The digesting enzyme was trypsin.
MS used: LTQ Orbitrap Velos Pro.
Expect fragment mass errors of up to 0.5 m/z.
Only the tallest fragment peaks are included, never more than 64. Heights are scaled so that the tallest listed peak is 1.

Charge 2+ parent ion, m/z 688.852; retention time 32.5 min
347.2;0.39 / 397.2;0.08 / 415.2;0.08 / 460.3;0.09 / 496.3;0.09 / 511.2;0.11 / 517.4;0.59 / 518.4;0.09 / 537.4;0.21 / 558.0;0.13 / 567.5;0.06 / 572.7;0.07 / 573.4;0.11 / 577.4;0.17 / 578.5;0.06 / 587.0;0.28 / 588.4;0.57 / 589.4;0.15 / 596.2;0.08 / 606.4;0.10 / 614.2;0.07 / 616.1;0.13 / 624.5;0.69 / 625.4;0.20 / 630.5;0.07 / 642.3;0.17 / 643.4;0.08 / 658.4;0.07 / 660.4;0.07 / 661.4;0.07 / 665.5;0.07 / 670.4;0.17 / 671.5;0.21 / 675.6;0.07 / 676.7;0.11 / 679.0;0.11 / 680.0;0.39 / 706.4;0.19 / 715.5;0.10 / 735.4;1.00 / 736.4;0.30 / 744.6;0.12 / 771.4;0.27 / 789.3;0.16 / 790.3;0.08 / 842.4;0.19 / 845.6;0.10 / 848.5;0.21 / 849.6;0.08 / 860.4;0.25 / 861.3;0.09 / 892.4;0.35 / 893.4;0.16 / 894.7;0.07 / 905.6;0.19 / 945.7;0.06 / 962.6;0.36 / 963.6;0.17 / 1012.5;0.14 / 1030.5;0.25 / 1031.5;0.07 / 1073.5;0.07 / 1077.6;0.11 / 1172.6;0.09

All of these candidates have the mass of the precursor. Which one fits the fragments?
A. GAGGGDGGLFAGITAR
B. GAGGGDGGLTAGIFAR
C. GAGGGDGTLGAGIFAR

Choice A, GAGGGDGGLFAGITAR. In terms of matched b and y ions, the counts are 18 for A, 11 for B and 9 for C.

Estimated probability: 99%
Annotated peaks: 347.2 [y3]; 397.2 [b6-H2O]; 415.2 [b6]; 460.3 [y4]; 511.2 [b8-H2O]; 517.4 [y5]; 518.4 [y5 M+1]; 588.4 [y6]; 589.4 [y6 M+1]; 614.2 [a9]; 642.3 [b9]; 643.4 [b9 M+1]; 660.4 [y15^2]; 680.0 [precursor-H2O^2]; 735.4 [y7]; 736.4 [y7 M+1]; 771.4 [b10-H2O]; 789.3 [b10]; 790.3 [b10 M+1]; 842.4 [b11-H2O]; 848.5 [y8]; 849.6 [y8 M+1]; 860.4 [b11]; 861.3 [b11 M+1]; 905.6 [y9]; 962.6 [y10]; 963.6 [y10 M+1]; 1012.5 [b13-H2O]; 1030.5 [b13]; 1031.5 [b13 M+1]; 1077.6 [y11]